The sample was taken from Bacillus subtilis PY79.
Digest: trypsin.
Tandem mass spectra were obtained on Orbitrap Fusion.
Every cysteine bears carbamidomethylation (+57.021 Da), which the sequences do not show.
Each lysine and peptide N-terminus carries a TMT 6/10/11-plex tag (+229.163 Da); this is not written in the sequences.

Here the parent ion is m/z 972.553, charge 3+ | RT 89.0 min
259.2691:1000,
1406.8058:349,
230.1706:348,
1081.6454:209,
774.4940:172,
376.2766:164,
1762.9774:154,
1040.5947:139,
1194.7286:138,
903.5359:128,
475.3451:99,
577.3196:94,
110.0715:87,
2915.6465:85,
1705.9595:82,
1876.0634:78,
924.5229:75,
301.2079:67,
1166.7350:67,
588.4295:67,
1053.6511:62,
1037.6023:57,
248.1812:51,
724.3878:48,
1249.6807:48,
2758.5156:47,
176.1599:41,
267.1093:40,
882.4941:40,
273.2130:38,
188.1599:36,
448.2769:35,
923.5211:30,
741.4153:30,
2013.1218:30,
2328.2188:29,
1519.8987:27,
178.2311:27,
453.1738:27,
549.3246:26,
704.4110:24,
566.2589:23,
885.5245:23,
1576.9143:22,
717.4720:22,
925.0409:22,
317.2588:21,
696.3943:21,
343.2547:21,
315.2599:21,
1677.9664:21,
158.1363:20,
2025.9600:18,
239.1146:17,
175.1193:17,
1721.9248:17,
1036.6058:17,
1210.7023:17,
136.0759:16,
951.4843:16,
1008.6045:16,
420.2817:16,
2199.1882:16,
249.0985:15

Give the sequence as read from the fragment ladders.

With m/z 972.553 and charge 3+, the precursor has a neutral mass of 2914.637 Da.

The y series goes from the C-terminus, and its starting value is water plus a proton (19.018):
y1 376.2766: +357.2588 = K(+229.16)
y2 475.3451: +99.0685 = V
y3 588.4295: +113.0844 = L/I
y4 717.4720: +129.0425 = E
y5 774.4940: +57.0220 = G
y6 903.5359: +129.0419 = E
y7 1040.5947: +137.0588 = H
y9 1210.7023: +170.1076 = a gap consistent with A + V, or G + L/I
y(n) 1721.9248: +511.2225 = a stretch that the mass alone does not identify
Last y ion to whole peptide (MH+): 1193.72 = a stretch that the mass alone does not identify

We read the b series from the N-terminus, starting from a proton (1.007):
b1 301.2079: +300.2006 = A with the terminal +229.16
b2 448.2769: +147.0690 = F
b3 577.3196: +129.0427 = E
b4 724.3878: +147.0682 = F
b5 1081.6454: +357.2576 = K(+229.16)
b6 1194.7286: +113.0832 = L/I
b8 1406.8058: +212.0772 = a gap consistent with D + P
b9 1519.8987: +113.0929 = L/I
b10 1576.9143: +57.0156 = G
b11 1705.9595: +129.0452 = E
b12 1762.9774: +57.0179 = G
b13 1876.0634: +113.0860 = L/I
b14 2013.1218: +137.0584 = H
b(n) 2199.1882: +186.0664 = a gap consistent with W, or A + D, or E + G
b(n) 2328.2188: +129.0306 = E
The whole peptide (MH+ - H2O) lies 569.42 above the last b ion, matching a stretch that the mass alone does not identify

So far the sequence reads AFEFKL<212.0772>LGEGLHEGELVK, with masses in place of the unread parts. Mass does not tell L from I, so L stands for either.

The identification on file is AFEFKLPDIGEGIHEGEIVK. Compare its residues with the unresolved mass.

212.0772 Da is PD, whose residues add up to 212.080.
Total: 2914.641 Da calculated, 2914.637 Da from the precursor.

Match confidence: very strong, 99%
Matched peaks: b8+ 1406.8058, tag ion 230.1706, b5+ 1081.6454, y5+ 774.4940, y1+ 376.2766, b12+ 1762.9774, y7+ 1040.5947, b6+ 1194.7286, y6+ 903.5359, y2+ 475.3451, b3+ 577.3196, imm(H) 110.0715, p+ 2915.6465, b11+ 1705.9595, b13+ 1876.0634, b1+ 301.2079, a6+ 1166.7350, y3+ 588.4295, a5+ 1053.6511, b4+ 724.3878, int(HE) 267.1093, a1+ 273.2130, b2+ 448.2769, b14+ 2013.1218, b17+ 2328.2188, b9+ 1519.8987, int(HEGE) 453.1738, a3+ 549.3246, y6-H2O+ 885.5245, b10+ 1576.9143, y4+ 717.4720, a4+ 696.3943, a11+ 1677.9664, int(HE-CO) 239.1146, y14+ 1721.9248, y9+ 1210.7023, a2+ 420.2817, b16+ 2199.1882, int(HE-H2O) 249.0985